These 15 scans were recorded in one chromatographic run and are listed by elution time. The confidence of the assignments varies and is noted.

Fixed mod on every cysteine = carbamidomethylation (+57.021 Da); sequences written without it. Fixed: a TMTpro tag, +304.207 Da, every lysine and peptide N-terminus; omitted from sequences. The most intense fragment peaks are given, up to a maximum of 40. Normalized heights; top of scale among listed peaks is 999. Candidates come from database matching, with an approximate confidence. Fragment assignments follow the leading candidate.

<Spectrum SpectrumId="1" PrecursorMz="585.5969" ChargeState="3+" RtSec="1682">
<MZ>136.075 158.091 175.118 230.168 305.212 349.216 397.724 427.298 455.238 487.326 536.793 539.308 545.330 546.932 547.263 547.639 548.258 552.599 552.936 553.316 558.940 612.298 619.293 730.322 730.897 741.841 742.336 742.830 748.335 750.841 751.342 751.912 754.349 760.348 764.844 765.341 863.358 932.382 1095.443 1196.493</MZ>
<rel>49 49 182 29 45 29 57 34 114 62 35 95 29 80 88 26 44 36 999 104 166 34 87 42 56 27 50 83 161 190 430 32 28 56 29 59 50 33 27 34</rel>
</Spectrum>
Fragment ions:
| m/z | ion |
|---|---|
| 175.118 | y1 +R |
| 548.258 | y4 +NQM |
| 619.293 | y5 +A |
| 748.335 | y6 +E |
| 863.358 | y7 +D |
| 158.091 | y1-NH3 |
| 730.322 | y6-H2O |
| 932.382 | y8-H3PO4 |
| 1095.443 | y9-H3PO4 |
| 1196.493 | y10-H3PO4 |
| 545.330 | b2-NH3 |
| 397.724 | b4-H3PO4^2 |
| 455.238 | b5-H3PO4^2 |
| 612.298 | b8-H3PO4^2 |
| 741.841 | b10-H3PO4^2 |
| 552.936 | prec-H3PO4^3 |
| 136.075 | Imm-Y |
| 305.212 | intact tag |
Assignment: RTYS[+79.9663]DEANQMR (0.98)
Order taken from the database: R1-S4, N8-M10

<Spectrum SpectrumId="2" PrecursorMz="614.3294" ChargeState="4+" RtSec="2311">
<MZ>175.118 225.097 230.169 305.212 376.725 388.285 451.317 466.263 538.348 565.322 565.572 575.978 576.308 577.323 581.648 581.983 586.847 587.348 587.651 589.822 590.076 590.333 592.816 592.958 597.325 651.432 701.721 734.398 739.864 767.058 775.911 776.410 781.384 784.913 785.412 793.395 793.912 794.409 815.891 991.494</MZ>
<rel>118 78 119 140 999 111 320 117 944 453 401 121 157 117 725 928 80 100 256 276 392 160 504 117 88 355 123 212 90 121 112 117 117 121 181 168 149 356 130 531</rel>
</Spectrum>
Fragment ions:
| m/z | ion |
|---|---|
| 451.317 | y1 +K |
| 538.348 | y2 +S |
| 651.432 | y3 +I |
| 586.847 | y8^2 |
| 577.323 | b3 +SAN |
| 466.263 | b6^2 +PTR |
| 739.864 | b11^2 |
| 592.816 | b9-H3PO4^2 |
| 781.384 | b12-H2O^2 |
| 784.913 | b13-H3PO4^2 |
| 305.212 | intact tag |
| 587.348 | y8^2 M+1 |
| 785.412 | b13-H3PO4^2 M+1 |
Assignment: SANPTRPSS[+79.9663]PVTSHISK (0.80); alternatively SANPTRPS[+79.9663]SPVTSHISK (0.15)

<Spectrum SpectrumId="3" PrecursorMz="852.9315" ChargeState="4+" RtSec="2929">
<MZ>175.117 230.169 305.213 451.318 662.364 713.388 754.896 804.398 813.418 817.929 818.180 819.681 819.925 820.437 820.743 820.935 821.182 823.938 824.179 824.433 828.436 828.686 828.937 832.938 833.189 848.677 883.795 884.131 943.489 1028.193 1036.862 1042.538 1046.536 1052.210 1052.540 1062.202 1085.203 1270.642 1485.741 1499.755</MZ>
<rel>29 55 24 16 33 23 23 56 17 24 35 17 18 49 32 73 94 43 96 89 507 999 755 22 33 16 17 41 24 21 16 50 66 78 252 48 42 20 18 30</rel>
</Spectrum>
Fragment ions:
| m/z | ion |
|---|---|
| 175.117 | y1 +R |
| 662.364 | b3 +ELD |
| 713.388 | b7^2 |
| 943.489 | y13-H3PO4^2 |
| 828.436 | prec-H3PO4^4 |
| 848.677 | prec-NH3^4 |
| 305.213 | intact tag |
| 828.686 | prec-H3PO4^4 M+1 |
| 828.937 | prec-H3PO4^4 M+2 |
Assignment: ELDEKSDKQYAENYTRPSS[+79.9663]R (0.15); alternatively ELDEKSDKQYAENYTRPS[+79.9663]SR (0.15); alternatively ELDEKSDKQYAENYT[+79.9663]RPSSR (0.10); alternatively ELDEKSDKQYAENY[+79.9663]TRPSSR (0.10)

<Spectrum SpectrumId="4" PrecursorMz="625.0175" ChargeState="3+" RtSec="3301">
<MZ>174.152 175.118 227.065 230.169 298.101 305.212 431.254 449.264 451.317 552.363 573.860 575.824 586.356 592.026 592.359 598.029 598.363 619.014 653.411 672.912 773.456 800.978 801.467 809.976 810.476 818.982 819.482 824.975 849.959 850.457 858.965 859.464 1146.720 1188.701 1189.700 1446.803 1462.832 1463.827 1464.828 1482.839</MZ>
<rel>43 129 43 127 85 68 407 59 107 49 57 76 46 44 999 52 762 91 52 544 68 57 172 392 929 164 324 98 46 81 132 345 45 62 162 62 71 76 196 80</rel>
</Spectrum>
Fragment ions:
| m/z | ion |
|---|---|
| 175.118 | y1 +R |
| 1146.720 | y8 |
| 573.860 | y8^2 |
| 672.912 | y10^2 +PT |
| 849.959 | b11^2 |
| 431.254 | b2-H3PO4 |
| 800.978 | b11-H3PO4^2 |
| 592.359 | prec-H3PO4^3 |
| 619.014 | prec-H2O^3 |
| 305.212 | intact tag |
| 850.457 | b11^2 M+1 |
Assignment: GS[+79.9663]PTGGAQLLKR (0.85)
Order taken from the database: G1-S2, P3-T4, G5-K11

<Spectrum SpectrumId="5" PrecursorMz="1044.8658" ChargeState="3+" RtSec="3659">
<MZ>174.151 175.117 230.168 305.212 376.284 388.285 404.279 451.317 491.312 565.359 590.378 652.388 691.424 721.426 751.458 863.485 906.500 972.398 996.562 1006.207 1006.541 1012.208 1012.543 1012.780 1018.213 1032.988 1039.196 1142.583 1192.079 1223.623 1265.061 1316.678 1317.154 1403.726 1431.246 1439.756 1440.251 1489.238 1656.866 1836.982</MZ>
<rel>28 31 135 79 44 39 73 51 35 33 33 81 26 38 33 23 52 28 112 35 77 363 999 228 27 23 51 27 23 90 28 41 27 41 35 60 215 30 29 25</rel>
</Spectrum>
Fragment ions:
| m/z | ion |
|---|---|
| 451.317 | y1 +K |
| 565.359 | y3 +GG |
| 652.388 | y4 +S |
| 751.458 | y5 +V |
| 721.426 | y8^2 +EEK |
| 404.279 | b1 +V |
| 491.312 | b2 +S |
| 590.378 | b3 +V |
| 691.424 | b4 +T |
| 1223.623 | b9 |
| 906.500 | y12-H3PO4^2 |
| 1142.583 | b16-H3PO4^2 |
| 376.284 | a1 |
| 1012.208 | prec-H3PO4^3 |
| 1039.196 | prec-NH3^3 |
| 305.212 | intact tag |
| 1012.543 | prec-H3PO4^3 M+1 |
Assignment: VSVTTNTTDSVS[+79.9663]DEEKVSGGK (0.50); alternatively VSVTTNTTDS[+79.9663]VSDEEKVSGGK (0.40)

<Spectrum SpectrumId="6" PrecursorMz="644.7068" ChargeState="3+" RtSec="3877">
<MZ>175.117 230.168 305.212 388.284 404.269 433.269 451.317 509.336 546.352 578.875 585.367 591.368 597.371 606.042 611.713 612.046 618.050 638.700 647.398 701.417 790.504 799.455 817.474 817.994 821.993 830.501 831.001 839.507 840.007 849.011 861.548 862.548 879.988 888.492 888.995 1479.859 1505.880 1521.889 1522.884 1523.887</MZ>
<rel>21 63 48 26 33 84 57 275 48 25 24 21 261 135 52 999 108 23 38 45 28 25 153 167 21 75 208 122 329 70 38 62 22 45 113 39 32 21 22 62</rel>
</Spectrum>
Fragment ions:
| m/z | ion |
|---|---|
| 451.317 | y1 +K |
| 404.269 | y4^2 +TVR |
| 509.336 | y6^2 +PI |
| 433.269 | b1 +Q |
| 546.352 | b2 +I |
| 647.398 | b3 +T |
| 790.504 | y4-NH3 |
| 817.474 | b5-H3PO4 |
| 612.046 | prec-H3PO4^3 |
| 638.700 | prec-H2O^3 |
| 305.212 | intact tag |
Assignment: QITTS[+79.9663]PITVRK (0.90); alternatively QITT[+79.9663]SPITVRK (0.10)
Order taken from the database: T4-S5, P6-I7, T8-R10

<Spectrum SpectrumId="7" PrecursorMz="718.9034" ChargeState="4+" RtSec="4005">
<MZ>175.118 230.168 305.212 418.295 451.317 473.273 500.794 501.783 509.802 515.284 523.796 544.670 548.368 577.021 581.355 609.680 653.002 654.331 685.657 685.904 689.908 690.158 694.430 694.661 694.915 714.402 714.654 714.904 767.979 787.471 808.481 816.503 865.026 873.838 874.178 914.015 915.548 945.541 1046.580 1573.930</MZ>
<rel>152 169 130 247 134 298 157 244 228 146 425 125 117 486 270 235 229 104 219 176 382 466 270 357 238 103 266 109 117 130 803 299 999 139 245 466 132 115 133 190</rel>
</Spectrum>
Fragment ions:
| m/z | ion |
|---|---|
| 175.118 | y1 +R |
| 914.015 | y10^2 |
| 609.680 | y10^3 |
| 418.295 | b1 +L |
| 581.355 | b2 +Y |
| 808.481 | b4 +IN |
| 945.541 | b5 +H |
| 473.273 | b5^2 |
| 1046.580 | b6 +T |
| 523.796 | b6^2 |
| 767.979 | y8-H3PO4^2 |
| 816.503 | y9-H3PO4^2 |
| 865.026 | y10-H3PO4^2 |
| 915.548 | y11-H3PO4^2 |
| 515.284 | b6-NH3^2 |
| 714.402 | prec-H2O^4 |
| 714.654 | prec-NH3^4 |
| 305.212 | intact tag |
| 714.904 | prec-NH3^4 M+1 |
Assignment: LYINHTPPPLSKS[+79.9663]KER (0.50); alternatively LYINHTPPPLS[+79.9663]KSKER (0.50)

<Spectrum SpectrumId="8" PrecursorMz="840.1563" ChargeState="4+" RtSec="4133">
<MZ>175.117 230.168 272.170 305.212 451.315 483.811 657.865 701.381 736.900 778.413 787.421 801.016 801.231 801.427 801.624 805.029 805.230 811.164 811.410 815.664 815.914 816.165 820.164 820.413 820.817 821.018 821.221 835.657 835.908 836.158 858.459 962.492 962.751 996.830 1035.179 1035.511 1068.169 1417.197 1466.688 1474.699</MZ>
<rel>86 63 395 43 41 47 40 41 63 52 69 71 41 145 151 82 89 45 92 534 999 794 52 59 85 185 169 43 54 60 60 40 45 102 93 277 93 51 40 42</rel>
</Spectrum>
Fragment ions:
| m/z | ion |
|---|---|
| 175.117 | y1 +R |
| 272.170 | y2 +P |
| 483.811 | b4^2 |
| 657.865 | b7^2 +TCS |
| 701.381 | b8^2 +S |
| 736.900 | b9^2 +A |
| 787.421 | b10^2 +T |
| 858.459 | b12^2 +AA |
| 778.413 | b10-H2O^2 |
| 815.664 | prec-H3PO4^4 |
| 835.657 | prec-H2O^4 |
| 835.908 | prec-NH3^4 |
| 305.212 | intact tag |
| 815.914 | prec-H3PO4^4 M+1 |
| 816.165 | prec-H3PO4^4 M+2 |
| 836.158 | prec-NH3^4 M+1 |
Assignment: KASATCSSATAAASSGLEEWTSRS[+79.9663]PR (0.80); alternatively KASATCSSATAAASSGLEEWTS[+79.9663]RSPR (0.05)

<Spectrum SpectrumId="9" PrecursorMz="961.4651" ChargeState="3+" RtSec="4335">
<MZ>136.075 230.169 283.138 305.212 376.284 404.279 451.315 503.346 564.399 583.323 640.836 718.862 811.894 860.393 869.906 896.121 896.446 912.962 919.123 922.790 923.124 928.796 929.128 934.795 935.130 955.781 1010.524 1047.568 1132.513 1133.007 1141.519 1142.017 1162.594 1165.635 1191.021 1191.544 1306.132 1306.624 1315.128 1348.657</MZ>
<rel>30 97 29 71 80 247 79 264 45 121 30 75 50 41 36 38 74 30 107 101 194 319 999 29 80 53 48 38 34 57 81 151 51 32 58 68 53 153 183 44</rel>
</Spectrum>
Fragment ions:
| m/z | ion |
|---|---|
| 451.315 | y1 +K |
| 564.399 | y2 +L |
| 1165.635 | y7 |
| 583.323 | y7^2 |
| 640.836 | y8^2 +D |
| 404.279 | b1 +V |
| 503.346 | b2 +V |
| 1047.568 | b7 |
| 1162.594 | b8 +D |
| 1348.657 | b10 +AD |
| 718.862 | y10-H3PO4^2 |
| 811.894 | y12-H3PO4^2 |
| 1141.519 | y18-H3PO4^2 |
| 376.284 | a1 |
| 928.796 | prec-H3PO4^3 |
| 955.781 | prec-NH3^3 |
| 283.138 | internal PGQ |
| 305.212 | intact tag |
| 929.128 | prec-H3PO4^3 M+1 |
| 1142.017 | y18-H3PO4^2 M+1 |
Assignment: VVPGQFDDADSS[+79.9663]DSENRDLK (0.55); alternatively VVPGQFDDADS[+79.9663]SDSENRDLK (0.35)

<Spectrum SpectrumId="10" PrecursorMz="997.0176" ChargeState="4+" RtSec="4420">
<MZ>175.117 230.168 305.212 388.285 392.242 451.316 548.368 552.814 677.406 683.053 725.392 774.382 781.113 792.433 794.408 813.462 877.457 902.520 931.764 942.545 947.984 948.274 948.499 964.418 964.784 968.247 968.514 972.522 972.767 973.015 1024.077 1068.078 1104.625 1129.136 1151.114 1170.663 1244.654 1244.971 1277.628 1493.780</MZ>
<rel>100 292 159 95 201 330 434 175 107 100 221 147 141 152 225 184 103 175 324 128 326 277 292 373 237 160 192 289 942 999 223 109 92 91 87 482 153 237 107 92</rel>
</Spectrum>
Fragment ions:
| m/z | ion |
|---|---|
| 451.316 | y1 +K |
| 548.368 | y2 +P |
| 677.406 | y3 +E |
| 792.433 | y4 +D |
| 774.382 | y11^2 |
| 942.545 | b8^2 |
| 1024.077 | b9^2 +Y |
| 683.053 | b9^3 |
| 1129.136 | b11^2 +PL |
| 725.392 | y11-H3PO4^2 |
| 1170.663 | b12-H3PO4^2 |
| 972.522 | prec-H3PO4^4 |
| 305.212 | intact tag |
| 972.767 | prec-H3PO4^4 M+1 |
| 973.015 | prec-H3PO4^4 M+2 |
Assignment: QKEVQDKDYPLT[+79.9663]PPPS[+79.9663]PTVDEPK (0.75); alternatively QKEVQDKDYPLT[+79.9663]PPPSPT[+79.9663]VDEPK (0.10)

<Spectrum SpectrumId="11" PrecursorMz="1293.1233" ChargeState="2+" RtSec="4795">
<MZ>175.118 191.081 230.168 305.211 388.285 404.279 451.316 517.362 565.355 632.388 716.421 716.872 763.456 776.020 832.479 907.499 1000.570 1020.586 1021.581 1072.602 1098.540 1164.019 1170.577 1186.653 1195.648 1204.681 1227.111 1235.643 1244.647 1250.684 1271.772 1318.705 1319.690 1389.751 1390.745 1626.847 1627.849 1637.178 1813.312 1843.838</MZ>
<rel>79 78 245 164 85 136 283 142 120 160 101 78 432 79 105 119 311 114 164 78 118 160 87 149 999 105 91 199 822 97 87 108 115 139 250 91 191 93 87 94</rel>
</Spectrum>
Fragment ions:
| m/z | ion |
|---|---|
| 451.316 | y1 +K |
| 565.355 | y2 +N |
| 763.456 | y4 +PT |
| 1098.540 | y7 +PAS[+79.9663] |
| 404.279 | b1 +V |
| 517.362 | b2 +L |
| 632.388 | b3 +D |
| 907.499 | b6 +TSS |
| 1020.586 | b7 +L |
| 832.479 | y5-H3PO4 |
| 1000.570 | y7-H3PO4 |
| 1318.705 | b10-H3PO4 |
| 1389.751 | b11-H3PO4 |
| 305.211 | intact tag |
Assignment: VLDTSSLTQS[+79.9663]APAS[+79.9663]PTNK (0.70); alternatively VLDTSSLT[+79.9663]QSAPAS[+79.9663]PTNK (0.30)

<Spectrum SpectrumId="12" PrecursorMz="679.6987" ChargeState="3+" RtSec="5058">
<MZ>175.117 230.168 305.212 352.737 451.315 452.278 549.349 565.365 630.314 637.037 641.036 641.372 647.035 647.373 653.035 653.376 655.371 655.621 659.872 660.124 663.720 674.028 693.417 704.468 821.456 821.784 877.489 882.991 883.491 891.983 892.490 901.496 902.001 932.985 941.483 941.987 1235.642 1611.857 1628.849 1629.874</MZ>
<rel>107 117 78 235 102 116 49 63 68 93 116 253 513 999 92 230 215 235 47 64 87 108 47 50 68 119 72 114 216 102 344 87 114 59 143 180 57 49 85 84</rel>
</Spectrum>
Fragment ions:
| m/z | ion |
|---|---|
| 175.117 | y1 +R |
| 704.468 | y3 +PK |
| 352.737 | y3^2 |
| 452.278 | b1 +F |
| 565.365 | b2 +I |
| 693.417 | b3 +Q |
| 1235.642 | b9-H3PO4 |
| 647.035 | prec-H3PO4^3 |
| 674.028 | prec-NH3^3 |
| 305.212 | intact tag |
| 647.373 | prec-H3PO4^3 M+1 |
Assignment: FIQELSGSS[+79.9663]PKR (0.65); alternatively FIQELS[+79.9663]GSSPKR (0.15); alternatively FIQELSGS[+79.9663]SPKR (0.15)

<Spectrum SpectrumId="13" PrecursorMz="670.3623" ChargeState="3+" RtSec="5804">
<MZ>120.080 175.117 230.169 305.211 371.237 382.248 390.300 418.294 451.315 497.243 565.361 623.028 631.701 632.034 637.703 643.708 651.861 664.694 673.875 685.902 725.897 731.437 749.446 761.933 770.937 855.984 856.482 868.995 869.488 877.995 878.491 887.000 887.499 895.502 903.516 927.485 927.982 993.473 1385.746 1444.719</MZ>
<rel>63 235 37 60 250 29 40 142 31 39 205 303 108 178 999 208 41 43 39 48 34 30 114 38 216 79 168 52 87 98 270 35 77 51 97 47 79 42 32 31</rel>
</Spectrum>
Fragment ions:
| m/z | ion |
|---|---|
| 175.117 | y1 +R |
| 371.237 | y3 +PV |
| 993.473 | y8 |
| 497.243 | y8^2 |
| 1444.719 | y13 |
| 418.294 | b1 +L |
| 565.361 | b2 +F |
| 749.446 | b4 +PS |
| 903.516 | b6 +PG |
| 685.902 | b10^2 |
| 895.502 | y8-H3PO4 |
| 673.875 | y13-H3PO4^2 |
| 731.437 | b4-H2O |
| 770.937 | b12-H3PO4^2 |
| 868.995 | b14-H3PO4^2 |
| 390.300 | a1 |
| 637.703 | prec-H3PO4^3 |
| 120.080 | Imm-F |
| 305.211 | intact tag |
Assignment: LFPSPGLPTRTS[+79.9663]PVR (0.95)
Order taken from the database: P3-S4, P5-G6, P8-R10, T11-S12, P13-V14

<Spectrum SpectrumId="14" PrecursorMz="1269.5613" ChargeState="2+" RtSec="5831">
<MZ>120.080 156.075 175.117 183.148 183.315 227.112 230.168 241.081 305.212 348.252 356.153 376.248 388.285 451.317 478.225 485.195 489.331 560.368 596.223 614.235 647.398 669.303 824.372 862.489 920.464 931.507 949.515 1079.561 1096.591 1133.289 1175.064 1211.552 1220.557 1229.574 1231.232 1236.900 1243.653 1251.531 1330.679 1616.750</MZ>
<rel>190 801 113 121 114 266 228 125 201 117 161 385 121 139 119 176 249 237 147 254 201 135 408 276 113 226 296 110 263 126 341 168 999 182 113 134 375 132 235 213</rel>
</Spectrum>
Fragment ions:
| m/z | ion |
|---|---|
| 156.075 | y1 +H |
| 227.112 | y2 +A |
| 356.153 | y3 +E |
| 485.195 | y4 +E |
| 614.235 | y5 +E |
| 824.372 | y7 +PI |
| 376.248 | b1 +A |
| 489.331 | b2 +L |
| 560.368 | b3 +A |
| 647.398 | b4 +S |
| 862.489 | b6 +NT |
| 949.515 | b7 +S |
| 1096.591 | b8 +F |
| 1243.653 | b9 +F |
| 1330.679 | b10 +S |
| 596.223 | y5-H2O |
| 931.507 | b7-H2O |
| 1079.561 | b8-NH3 |
| 1616.750 | b13-H3PO4 |
| 348.252 | a1 |
| 1220.557 | prec-H3PO4^2 |
| 669.303 | internal PIEEEA |
| 120.080 | Imm-F |
| 305.212 | intact tag |
Assignment: ALASNTSFFSGCS[+79.9663]PIEEEAH (0.99)
Order taken from the database: N5-T6, G11-S13, P14-I15

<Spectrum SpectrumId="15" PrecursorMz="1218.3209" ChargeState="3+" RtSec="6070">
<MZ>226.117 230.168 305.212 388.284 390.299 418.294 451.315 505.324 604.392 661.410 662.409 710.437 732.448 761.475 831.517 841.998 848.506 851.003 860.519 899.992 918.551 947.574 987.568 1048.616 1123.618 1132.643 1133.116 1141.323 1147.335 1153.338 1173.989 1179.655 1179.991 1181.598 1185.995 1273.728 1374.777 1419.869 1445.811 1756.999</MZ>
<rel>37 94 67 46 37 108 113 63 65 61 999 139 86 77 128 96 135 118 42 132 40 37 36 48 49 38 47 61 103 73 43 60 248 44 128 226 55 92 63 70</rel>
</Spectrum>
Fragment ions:
| m/z | ion |
|---|---|
| 451.315 | y1 +K |
| 662.409 | y3 +PN |
| 761.475 | y4 +V |
| 848.506 | y5 +S |
| 947.574 | y6 +V |
| 1048.616 | y7 +T |
| 1273.728 | y9 +PQ |
| 1374.777 | y10 +T |
| 1445.811 | y11 +A |
| 1756.999 | y14 +PTI |
| 418.294 | b1 +L |
| 505.324 | b2 +S |
| 604.392 | b3 +V |
| 661.410 | b4 +G |
| 732.448 | b5 +A |
| 831.517 | b6 +V |
| 918.551 | b7 +S |
| 987.568 | b8-H3PO4 |
| 1419.869 | b9-H3PO4 |
| 710.437 | b9-H3PO4^2 |
| 899.992 | b12-H3PO4^2 |
| 1181.598 | b17-H2O^2 |
| 390.299 | a1 |
| 226.117 | internal PQ |
| 305.212 | intact tag |
Assignment: LSVGAVSS[+79.9663]KPTT[+79.9663]PTIATPQTVSVPNK (0.80); alternatively LSVGAVSS[+79.9663]KPT[+79.9663]TPTIATPQTVSVPNK (0.10); alternatively LSVGAVS[+79.9663]SKPTT[+79.9663]PTIATPQTVSVPNK (0.05)

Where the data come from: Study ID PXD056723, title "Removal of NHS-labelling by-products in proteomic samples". The study's record names Homo sapiens and Bos taurus. The study develops a post-labelling treatment to reverse over-labelling of serine, threonine and tyrosine residues by NHS-ester isobaric (TMT) reagents, aiming to improve identification and quantitation. A BSA/casein digest was treated with methanol, ammonium hydroxide, hydroxylamine or methylamine, and TMTpro-labelled Expi293 human cell peptides were quenched with Tris, hydroxylamine or methylamine, then pooled and phospho-enriched to test compatibility with phosphopeptides. The sample: strain: Expi293; material: cell line tryptic peptides; treatment: pooled quench conditions; extract: phosphopeptide enriched (Zr IMAC); pooled channels: Tris, hydroxylamine, methylamine quench. The proteins were cleaved with trypsin. Fragment spectra were generated by HCD and measured on Orbitrap Ascend.